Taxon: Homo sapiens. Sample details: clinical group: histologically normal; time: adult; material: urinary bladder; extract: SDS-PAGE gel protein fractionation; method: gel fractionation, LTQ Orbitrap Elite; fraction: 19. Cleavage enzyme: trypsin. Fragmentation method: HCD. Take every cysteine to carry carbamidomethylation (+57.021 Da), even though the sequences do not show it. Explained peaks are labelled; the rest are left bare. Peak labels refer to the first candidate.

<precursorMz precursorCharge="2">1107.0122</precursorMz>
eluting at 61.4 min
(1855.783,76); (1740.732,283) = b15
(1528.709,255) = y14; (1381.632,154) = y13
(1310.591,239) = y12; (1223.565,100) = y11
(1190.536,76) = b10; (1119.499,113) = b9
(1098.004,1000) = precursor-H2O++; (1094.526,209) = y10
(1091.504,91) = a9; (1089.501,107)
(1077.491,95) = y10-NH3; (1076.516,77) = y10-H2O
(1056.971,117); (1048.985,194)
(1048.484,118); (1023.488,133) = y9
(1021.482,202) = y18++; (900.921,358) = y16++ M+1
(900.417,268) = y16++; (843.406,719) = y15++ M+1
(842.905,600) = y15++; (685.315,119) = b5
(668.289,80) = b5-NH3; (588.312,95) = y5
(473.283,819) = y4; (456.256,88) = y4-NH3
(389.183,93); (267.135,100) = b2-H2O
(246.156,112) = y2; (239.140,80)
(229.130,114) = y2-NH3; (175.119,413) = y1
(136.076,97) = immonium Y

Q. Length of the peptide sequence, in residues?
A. Its length is 19 residues.

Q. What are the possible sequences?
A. [Acetyl]-ELEDRFASEASGYQDNIAR
P(correct): 99%

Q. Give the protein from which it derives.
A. Desmin (DES, P17661), residues 351 to 369.